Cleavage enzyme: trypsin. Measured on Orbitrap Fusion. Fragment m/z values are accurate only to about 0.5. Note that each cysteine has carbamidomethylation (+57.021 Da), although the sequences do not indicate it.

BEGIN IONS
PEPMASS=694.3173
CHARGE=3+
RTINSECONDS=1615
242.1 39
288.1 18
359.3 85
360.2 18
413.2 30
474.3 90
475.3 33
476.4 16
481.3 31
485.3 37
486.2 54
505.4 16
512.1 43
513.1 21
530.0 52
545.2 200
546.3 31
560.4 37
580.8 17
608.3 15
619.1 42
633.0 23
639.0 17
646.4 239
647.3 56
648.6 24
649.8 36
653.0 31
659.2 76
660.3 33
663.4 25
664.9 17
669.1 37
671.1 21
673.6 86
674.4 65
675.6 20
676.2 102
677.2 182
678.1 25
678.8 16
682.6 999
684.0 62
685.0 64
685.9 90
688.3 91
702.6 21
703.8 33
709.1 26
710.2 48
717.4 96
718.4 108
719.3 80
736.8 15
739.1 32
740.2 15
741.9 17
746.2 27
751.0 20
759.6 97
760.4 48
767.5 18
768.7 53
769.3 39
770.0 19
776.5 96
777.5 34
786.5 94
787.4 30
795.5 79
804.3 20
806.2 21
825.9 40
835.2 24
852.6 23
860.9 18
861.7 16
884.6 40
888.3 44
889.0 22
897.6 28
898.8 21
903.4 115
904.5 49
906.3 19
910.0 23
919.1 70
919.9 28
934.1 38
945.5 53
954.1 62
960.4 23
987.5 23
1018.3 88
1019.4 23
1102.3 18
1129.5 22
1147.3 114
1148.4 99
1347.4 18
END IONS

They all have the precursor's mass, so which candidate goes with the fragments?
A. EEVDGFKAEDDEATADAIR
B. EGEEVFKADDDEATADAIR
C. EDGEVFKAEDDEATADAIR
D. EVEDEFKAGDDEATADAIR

C
Matching b and y ions: 20 for A, 16 for B, 22 for C and 16 for D.

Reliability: 99%
Ions assigned: y3 or y7++ (359.3); b4-H2O (413.2); y4 (474.3); y4 13C (475.3); y9++ (481.3); y5 (545.2); y5 13C (546.3); y6 (646.4); y6 13C (647.3); b6 (677.2); b6 13C (678.1); b12++ (682.6); precursor-H2O+++ (688.3); y7 (717.4); b13++ (718.4); y14++ (776.5); y15++ (825.9); y17++ (919.1); b18++ (954.1); b9-H2O (987.5)